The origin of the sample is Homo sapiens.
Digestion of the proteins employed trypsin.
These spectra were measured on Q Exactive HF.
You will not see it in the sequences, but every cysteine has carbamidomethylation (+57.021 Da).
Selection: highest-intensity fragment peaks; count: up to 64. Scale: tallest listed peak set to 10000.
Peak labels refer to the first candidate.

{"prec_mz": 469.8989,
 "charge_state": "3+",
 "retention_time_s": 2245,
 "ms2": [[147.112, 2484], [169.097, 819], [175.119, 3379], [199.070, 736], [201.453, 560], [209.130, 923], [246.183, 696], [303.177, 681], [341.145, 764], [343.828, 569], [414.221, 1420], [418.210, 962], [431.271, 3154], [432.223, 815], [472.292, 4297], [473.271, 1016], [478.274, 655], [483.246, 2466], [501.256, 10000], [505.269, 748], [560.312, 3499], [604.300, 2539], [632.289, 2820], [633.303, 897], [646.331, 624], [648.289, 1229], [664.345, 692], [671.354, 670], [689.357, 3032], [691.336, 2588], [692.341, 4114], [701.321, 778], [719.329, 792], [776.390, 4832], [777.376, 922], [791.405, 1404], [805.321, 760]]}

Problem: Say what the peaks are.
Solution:
- y1 +K, 147.112
- y3 +QR, 431.271
- y4 +E, 560.312
- y5 +E, 689.357
- y6 +S, 776.390
- b3 +RWA, 414.221
- b4 +S, 501.256
- b5 +M, 632.289
- b6 +S, 719.329
- y5-H2O, 671.354
- b4-H2O, 483.246
- b6-H2O, 701.321
- a5, 604.300
- a6, 691.336

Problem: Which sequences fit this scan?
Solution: RWASMSEEQRK, 0.99

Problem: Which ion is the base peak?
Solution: m/z 501.256 = b4; the first 4 residues (RWAS), charge 1+.

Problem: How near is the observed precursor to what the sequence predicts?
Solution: The calculated m/z equals 469.8981; accordingly, the error equals +1.7 ppm.

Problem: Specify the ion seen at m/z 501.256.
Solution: The ion at m/z 501.256 is b4, corresponding to the first 4 residues (RWAS), charge 1+.

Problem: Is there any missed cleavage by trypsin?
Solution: Cleavage did not occur after R1 and R10; the total is 2.